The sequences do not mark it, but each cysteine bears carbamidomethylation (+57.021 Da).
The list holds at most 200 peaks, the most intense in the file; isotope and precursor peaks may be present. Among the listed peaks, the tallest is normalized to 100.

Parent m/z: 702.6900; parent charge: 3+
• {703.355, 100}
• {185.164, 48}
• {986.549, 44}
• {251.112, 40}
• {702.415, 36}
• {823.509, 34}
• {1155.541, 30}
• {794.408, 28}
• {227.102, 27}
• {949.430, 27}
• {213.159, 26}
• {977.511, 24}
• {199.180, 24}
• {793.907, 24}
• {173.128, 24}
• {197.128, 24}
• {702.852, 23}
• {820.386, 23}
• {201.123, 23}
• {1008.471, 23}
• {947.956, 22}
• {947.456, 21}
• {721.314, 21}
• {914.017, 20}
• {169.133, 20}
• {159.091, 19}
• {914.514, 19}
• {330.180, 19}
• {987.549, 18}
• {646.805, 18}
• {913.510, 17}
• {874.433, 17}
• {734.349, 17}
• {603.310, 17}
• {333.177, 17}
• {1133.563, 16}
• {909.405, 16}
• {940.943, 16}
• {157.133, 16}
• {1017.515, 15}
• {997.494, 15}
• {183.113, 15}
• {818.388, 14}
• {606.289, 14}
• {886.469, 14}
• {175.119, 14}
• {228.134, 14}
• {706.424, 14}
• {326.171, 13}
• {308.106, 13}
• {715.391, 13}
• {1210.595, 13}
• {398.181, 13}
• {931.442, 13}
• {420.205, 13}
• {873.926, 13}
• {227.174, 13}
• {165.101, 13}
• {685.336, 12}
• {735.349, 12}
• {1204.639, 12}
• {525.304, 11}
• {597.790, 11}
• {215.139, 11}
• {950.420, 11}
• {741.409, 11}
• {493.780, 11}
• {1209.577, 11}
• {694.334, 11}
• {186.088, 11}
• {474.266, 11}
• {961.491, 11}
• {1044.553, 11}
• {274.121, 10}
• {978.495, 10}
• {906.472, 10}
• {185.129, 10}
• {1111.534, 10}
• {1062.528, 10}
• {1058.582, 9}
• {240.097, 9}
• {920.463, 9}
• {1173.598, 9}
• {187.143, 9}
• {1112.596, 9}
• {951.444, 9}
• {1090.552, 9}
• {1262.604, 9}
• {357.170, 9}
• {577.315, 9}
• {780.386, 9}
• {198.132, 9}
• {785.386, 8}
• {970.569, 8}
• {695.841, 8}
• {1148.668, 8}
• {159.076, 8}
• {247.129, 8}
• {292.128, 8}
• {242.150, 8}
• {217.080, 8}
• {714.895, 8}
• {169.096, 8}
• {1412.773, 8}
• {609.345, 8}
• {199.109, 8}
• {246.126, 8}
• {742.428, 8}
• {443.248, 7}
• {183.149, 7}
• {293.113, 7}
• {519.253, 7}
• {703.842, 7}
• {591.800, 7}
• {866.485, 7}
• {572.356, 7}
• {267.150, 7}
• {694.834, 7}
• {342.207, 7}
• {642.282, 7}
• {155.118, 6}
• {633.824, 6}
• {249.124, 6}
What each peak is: 185.164 [a2]; 794.408 [y14^2+ iso1]; 949.430 [y8]; 213.159 [b2]; 793.907 [y14^2+]; 820.386 [y7]; 947.956 [y16^2+ iso1]; 947.456 [y16^2+]; 721.314 [y6]; 159.091 [imm W]; 874.433 [y15^2+ iso1]; 333.177 [y3]; 1133.563 [y10]; 606.289 [y5]; 420.205 [y4]; 873.926 [y15^2+]; 525.304 [int. PVKEA]; 1044.553 [b9]; 1062.528 [y9]; 1262.604 [y11]; 785.386 [y14-NH3^2+]; 695.841 [y12^2+]
Putative IDs:
1) VLFCPVKEALEVDWSGEK (confidence 99%)
Molecular formula: C96H148N22O29S; Precursor error: -1.0 ppm; Share of listed intensity explained: 22%; Cleavages seen: 13 of 17; Neutral mass: 2105.048 Da; Order not fixed by the main ion series: V1-L2, P5-V6, G16-K18

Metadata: The sample was obtained from Cricetulus griseus. Sample conditions: strain: CHO-K1 (monoclonal antibody producing); material: cells; medium: SFM-II; treatment: temperature shift to 31 °C. Protein cleavage by trypsin. Peptides were fragmented with HCD and the spectra were recorded on Orbitrap Eclipse.